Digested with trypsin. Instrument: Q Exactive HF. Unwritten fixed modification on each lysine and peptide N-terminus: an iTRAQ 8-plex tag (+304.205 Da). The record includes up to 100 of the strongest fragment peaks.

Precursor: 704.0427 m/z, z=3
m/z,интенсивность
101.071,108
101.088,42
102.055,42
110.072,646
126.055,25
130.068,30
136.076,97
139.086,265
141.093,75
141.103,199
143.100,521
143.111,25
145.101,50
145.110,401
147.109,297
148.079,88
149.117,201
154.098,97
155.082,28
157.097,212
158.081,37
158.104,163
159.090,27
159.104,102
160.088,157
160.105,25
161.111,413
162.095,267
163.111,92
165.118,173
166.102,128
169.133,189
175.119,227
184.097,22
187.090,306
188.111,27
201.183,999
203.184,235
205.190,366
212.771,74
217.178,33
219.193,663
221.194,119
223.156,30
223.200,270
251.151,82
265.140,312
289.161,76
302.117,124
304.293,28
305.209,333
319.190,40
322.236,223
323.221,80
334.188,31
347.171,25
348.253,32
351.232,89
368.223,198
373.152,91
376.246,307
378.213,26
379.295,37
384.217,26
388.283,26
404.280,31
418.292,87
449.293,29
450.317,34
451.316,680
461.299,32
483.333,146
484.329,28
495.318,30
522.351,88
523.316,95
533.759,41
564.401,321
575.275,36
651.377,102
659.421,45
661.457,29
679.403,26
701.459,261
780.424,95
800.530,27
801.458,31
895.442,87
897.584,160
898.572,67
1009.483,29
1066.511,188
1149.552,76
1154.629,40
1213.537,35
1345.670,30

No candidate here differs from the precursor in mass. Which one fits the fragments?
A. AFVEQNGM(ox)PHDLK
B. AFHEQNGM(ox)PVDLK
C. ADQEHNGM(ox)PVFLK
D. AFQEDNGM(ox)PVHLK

AFQEDNGM(ox)PVHLK, option D.

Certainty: firm, 99%
Peaks accounted for: {"451.316": "y1", "564.401": "y2", "701.459": "y3", "351.232": "y3^2", "800.530": "y4", "897.584": "y5", "449.293": "y5^2", "376.246": "b1", "523.316": "b2", "651.377": "b3", "780.424": "b4", "895.442": "b5", "1009.483": "b6", "1066.511": "b7", "1213.537": "b8", "1345.670": "b10-CH4SO", "348.253": "a1", "495.318": "a2", "302.117": "internal-GM(ox)P", "334.188": "internal-PVH", "101.071": "Imm-Q", "102.055": "Imm-E", "110.072": "Imm-H", "305.209": "intact tag"}